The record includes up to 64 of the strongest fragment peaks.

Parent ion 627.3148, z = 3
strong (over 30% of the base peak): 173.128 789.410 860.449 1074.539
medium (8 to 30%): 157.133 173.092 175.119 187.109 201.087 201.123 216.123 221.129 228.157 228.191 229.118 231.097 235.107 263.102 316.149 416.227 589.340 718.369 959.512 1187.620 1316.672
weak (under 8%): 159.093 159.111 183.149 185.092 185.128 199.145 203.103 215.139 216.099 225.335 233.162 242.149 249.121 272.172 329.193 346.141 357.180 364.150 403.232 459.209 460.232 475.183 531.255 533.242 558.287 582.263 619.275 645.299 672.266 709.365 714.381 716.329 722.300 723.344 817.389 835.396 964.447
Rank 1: SLDFTELDVAAEK(cm)IDR
Match confidence: 75%
Fragment assignments: {"internal-AE-CO": 173.09, "a2": 173.13, "y1": 175.12, "internal-AE": 201.09, "b2": 201.12, "internal-TE-CO": 203.10, "internal-LD": 229.12, "internal-TE": 231.10, "internal-DF-CO": 235.11, "internal-VAA": 242.15, "internal-DF": 263.10, "b3": 316.15, "internal-DFT-H2O": 346.14, "internal-DFT": 364.15, "y3": 403.23, "internal-TELD": 459.21, "y4": 589.34, "y12++": 709.37, "y5": 718.37, "y6": 789.41, "y7": 860.45, "y8": 959.51, "y9": 1074.54, "y10": 1187.62, "y11": 1316.67}

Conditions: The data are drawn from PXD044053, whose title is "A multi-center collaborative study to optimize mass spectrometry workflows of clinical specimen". Taxon: Homo sapiens. Peptides were produced with trypsin as the protease. Fragmented by HCD.